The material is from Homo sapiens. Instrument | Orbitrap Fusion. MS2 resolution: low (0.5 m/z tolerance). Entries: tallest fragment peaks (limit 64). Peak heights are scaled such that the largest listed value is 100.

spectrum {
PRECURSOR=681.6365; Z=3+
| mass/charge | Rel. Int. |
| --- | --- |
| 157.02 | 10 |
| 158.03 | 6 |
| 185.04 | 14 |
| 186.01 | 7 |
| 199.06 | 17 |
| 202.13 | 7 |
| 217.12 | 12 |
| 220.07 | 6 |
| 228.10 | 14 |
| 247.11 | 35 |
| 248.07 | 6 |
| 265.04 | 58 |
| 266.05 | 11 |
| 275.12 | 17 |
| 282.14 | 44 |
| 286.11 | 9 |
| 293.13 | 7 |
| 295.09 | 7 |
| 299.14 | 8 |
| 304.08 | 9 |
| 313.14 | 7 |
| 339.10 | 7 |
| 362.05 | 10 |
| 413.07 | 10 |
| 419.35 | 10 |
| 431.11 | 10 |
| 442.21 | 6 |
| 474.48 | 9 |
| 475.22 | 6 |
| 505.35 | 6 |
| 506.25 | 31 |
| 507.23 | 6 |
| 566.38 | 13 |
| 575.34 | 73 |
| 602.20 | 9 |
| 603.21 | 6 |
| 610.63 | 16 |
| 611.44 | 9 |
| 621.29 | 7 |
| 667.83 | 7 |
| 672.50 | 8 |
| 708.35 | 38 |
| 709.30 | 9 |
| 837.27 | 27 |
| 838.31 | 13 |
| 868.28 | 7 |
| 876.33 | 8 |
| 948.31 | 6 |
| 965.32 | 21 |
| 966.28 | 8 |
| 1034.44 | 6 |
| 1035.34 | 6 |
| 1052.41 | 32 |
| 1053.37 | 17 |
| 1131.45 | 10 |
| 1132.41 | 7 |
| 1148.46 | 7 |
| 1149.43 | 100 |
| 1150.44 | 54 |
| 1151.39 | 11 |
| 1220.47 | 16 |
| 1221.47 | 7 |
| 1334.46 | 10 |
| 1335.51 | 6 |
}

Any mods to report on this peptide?
Yep: a heavy SILAC label on R18.

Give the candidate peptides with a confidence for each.
EYSSELNAPSQESDSHPR[Label:13C(6)15N(4)] (confident)

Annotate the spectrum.
y10 (1149.43); y10²⁺ (575.34); a2 (265.04); y10+i (1150.44); y2 (282.14); y6 (708.35); y9 (1052.41); y4 (506.25); y7 (837.27); y8 (965.32); y9+i (1053.37); b2-H2O (275.12); y11²⁺ (610.63); y11 (1220.47); y1 (185.04); y10-H2O²⁺ (566.38); y7+i (838.31); y10-H2O (1131.45); y12 (1334.46); b3-H2O (362.05); y7²⁺ or y3 (419.35); y11-NH3²⁺ or y11-H2O²⁺ (602.20); y8+i (966.28); y12²⁺ (667.83); y11+i (1221.47); b2 (293.13); y5 (621.29); y9-H2O (1034.44); y4+i (507.23); b12 (1335.51)

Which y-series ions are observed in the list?
y1, y2, y4, y5, y6, y7, y8, y9, y10, y11 and y12.

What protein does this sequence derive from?
RNA-binding protein 25 (RBM25, P49756), residues 217 to 234.